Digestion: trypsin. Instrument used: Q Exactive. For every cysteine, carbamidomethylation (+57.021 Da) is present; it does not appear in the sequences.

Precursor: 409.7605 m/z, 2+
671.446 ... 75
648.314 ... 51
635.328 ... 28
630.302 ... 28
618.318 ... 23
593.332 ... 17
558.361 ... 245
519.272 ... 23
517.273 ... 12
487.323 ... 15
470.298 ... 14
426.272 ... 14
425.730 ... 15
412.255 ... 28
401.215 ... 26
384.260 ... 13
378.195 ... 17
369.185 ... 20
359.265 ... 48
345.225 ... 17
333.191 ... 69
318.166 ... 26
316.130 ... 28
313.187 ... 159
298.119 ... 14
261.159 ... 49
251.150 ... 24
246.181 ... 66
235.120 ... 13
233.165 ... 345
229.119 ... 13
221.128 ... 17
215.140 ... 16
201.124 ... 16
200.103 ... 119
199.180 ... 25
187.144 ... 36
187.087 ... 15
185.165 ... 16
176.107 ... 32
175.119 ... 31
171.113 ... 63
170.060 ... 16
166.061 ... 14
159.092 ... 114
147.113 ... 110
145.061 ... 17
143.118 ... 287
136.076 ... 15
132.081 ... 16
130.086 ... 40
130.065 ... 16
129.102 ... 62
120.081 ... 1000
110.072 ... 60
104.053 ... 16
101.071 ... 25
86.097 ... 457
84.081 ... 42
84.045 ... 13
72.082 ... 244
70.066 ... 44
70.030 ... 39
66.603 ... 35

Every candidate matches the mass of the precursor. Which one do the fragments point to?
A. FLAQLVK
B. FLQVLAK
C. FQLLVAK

A, which is FLAQLVK.

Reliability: 99%
Peak identities: imm(V) at 72.082, imm(Q-NH3) at 84.045, imm(K-NH3) at 84.081, imm(L/I) at 86.097, imm(Q) at 101.071, imm(F) at 120.081, y1-H2O+ at 129.102, y1-NH3+ at 130.086, y1+ at 147.113, internal AQ at 200.103, a2+ at 233.165, y2+ at 246.181, b2+ at 261.159, internal LAQ at 313.187, y3+ at 359.265, internal AQLV at 412.255, internal LAQL at 426.272, y4-NH3+ at 470.298, y4+ at 487.323, y5+ at 558.361, y6+ at 671.446